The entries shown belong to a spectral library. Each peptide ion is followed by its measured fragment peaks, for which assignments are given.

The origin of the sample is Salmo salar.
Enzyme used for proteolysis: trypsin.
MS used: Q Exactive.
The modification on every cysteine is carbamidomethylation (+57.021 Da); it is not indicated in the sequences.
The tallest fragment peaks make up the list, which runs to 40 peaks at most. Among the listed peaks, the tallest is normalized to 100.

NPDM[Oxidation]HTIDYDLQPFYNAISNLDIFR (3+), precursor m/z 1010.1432
175.118, 13 <y1>
184.073, 11
201.123, 10 <int IS>
210.024, 5
217.133, 40 <int PF-CO>
245.127, 30 <int PF>
278.113, 9 <int YN>
322.186, 10 <y2>
341.217, 8
349.150, 12 <int YNA>
394.123, 11 <int DYD>
408.190, 11 <int PFY>
435.270, 38 <y3>
522.234, 15 <int PFYN>
550.299, 16 <y4>
592.714, 10
593.274, 24 <int PFYNA>
601.231, 5 <b10-NH3^2>
609.738, 32 <b10^2>
663.378, 8 <y5>
730.808, 5
777.423, 25 <y6>
785.906, 5
825.355, 9 <b7>
826.354, 11
864.455, 100 <y7>
940.387, 12 <b8>
977.539, 46 <y8>
1027.486, 12
1048.577, 36 <y9>
1154.475, 10 <b10-CH4SO>
1162.619, 59 <y10>
1218.465, 22 <b10>
1267.549, 5 <b11-CH4SO>
1325.678, 42 <y11>
1331.561, 13 <b11>
1395.618, 13 <b12-CH4SO>
1459.601, 29 <b12>
1472.745, 14 <y12>
1569.806, 68 <y13>
Chance of being right: 0.99

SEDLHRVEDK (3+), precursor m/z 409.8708
150.027, 11
154.086, 58
157.607, 9
171.077, 22
189.087, 100 <a2>
197.128, 62
201.123, 39
205.641, 8
217.082, 50 <b2>
262.140, 40 <y2>
268.538, 9
271.027, 16
288.193, 22
327.894, 9
332.109, 13 <b3>
373.176, 11 <y3-H2O>
375.698, 11
379.254, 10
392.208, 47 <y6^2>
408.235, 11
431.974, 9
448.751, 48 <y7^2>
488.734, 11
497.752, 11 <y8-NH3^2>
506.263, 38 <y8^2>
522.284, 16
561.779, 17 <y9-H2O^2>
570.787, 13 <y9^2>
637.303, 39
655.317, 33
750.392, 37
783.411, 15 <y6>
883.423, 15
Chance of being right: 0.99

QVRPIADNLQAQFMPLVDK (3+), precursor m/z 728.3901
183.149, 20 <int PI-CO>
187.107, 15 <int VD-CO>
200.102, 18 <int QA>
210.025, 9
211.144, 27 <int PI>
215.102, 22 <int VD>
258.090, 12
262.139, 26 <y2>
310.212, 14 <int PLV>
328.189, 14 <int LVD>
347.171, 10 <int AQF>
361.207, 24 <y3>
381.716, 10 <b7-H2O^2>
384.233, 10 <b3>
425.239, 29 <int PLVD>
438.737, 25 <b8-H2O^2>
447.742, 14 <b8^2>
495.281, 9 <b9-H2O^2>
504.284, 15 <b9^2>
559.804, 12 <b10-NH3^2>
571.345, 100 <y5>
577.348, 13 <b5-NH3>
665.406, 11 <b6>
702.385, 25 <y6>
763.411, 10 <b7-NH3>
780.435, 59 <b7>
794.403, 8
842.377, 11
849.455, 33 <y7>
876.470, 11 <b8-H2O>
877.457, 21 <b8-NH3>
894.478, 89 <b8>
960.489, 14 <y8-NH3>
977.511, 11 <y8>
979.565, 27 <a9>
1007.565, 26 <b9>
1024.485, 9
1048.549, 28 <y9>
1135.616, 11 <b10>
1171.559, 9
Chance of being right: 0.99